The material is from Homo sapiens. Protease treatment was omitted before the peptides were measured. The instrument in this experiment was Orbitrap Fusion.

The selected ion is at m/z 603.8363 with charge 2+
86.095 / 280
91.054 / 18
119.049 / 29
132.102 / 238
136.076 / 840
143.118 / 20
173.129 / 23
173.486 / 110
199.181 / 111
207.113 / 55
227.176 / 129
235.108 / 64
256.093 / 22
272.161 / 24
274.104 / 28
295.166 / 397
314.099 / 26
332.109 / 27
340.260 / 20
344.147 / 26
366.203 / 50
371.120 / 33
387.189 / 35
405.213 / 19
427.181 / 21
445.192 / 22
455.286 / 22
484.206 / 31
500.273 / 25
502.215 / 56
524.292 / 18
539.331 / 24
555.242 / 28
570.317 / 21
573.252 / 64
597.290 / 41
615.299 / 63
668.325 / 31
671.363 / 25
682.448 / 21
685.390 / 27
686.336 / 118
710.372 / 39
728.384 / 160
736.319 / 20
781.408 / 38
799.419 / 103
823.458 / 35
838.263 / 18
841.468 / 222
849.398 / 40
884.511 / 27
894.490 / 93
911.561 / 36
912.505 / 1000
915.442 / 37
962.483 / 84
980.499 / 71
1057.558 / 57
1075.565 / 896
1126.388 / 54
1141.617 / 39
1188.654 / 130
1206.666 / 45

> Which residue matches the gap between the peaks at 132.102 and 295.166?
The spacing comes out at 163.064. That corresponds to tyrosine (Y), residue mass 163.063.

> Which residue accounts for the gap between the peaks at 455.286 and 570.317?
Here the gap is 115.031, a match for aspartate (D) with its residue mass of 115.027.

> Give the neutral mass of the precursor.
It comes to 1205.658 Da, via (m/z − 1.00728) × 2.

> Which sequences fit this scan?
ILLDDTGLAYI
Match confidence: 99%

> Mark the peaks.
immonium L/I 86.095
y1 132.102
immonium Y 136.076
a2 199.181
internal-AY-CO 207.113
b2 227.176
internal-AY 235.108
internal-DTG-H2O 256.093
internal-TGL 272.161
internal-DTG 274.104
y2 295.166
internal-DDT-H2O 314.099
internal-DDT 332.109
b3 340.260
internal-LDD 344.147
y3 366.203
internal-DTGL 387.189
internal-GLAY 405.213
internal-LDDT 445.192
b4 455.286
b5 570.317
b6 671.363
b7-H2O 710.372
b7 728.384
b8-H2O 823.458
b8 841.468
y8-H2O 849.398
a9 884.511
b9-H2O 894.490
b9 912.505
y9-H2O 962.483
y9 980.499
b10-H2O 1057.558
b10 1075.565
parent 1206.666

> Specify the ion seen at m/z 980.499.
Ion: y9. m/z: 980.499. Corresponds to the last 9 residues (LDDTGLAYI), charge 1+.